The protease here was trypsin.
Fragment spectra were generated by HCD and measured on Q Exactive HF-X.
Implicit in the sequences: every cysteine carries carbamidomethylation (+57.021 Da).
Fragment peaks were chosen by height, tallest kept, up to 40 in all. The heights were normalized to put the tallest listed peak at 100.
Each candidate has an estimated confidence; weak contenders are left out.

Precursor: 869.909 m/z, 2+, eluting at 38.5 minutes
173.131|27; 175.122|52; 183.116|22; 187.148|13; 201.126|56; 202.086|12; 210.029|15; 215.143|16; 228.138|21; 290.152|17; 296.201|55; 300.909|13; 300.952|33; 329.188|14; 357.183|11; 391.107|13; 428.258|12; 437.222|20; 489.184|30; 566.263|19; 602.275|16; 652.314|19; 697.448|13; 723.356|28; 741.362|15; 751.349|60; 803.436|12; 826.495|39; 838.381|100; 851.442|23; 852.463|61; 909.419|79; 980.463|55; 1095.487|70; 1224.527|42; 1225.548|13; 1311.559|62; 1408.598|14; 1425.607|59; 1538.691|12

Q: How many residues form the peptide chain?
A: Residues: 16.

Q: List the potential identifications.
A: VTINSEDAASGQEFDR - firm

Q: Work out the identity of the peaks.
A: 838.381 y7, 909.419 y8, 1095.487 y10, 1311.559 y12, 751.349 y6, 1425.607 y13, 201.126 b2, 296.201 b3-H2O, 980.463 y9, 175.122 y1, 1224.527 y11, 173.131 a2, 183.116 b2-H2O, 228.138 IN internal, 437.222 y3, 566.263 y4, 290.152 y2, 215.143 TI internal, 1408.598 y13-NH3, 329.188 TIN internal, 187.148 TI-CO internal, 428.258 b4, 1538.691 y14, 202.086 NS internal

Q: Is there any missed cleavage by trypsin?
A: There are none.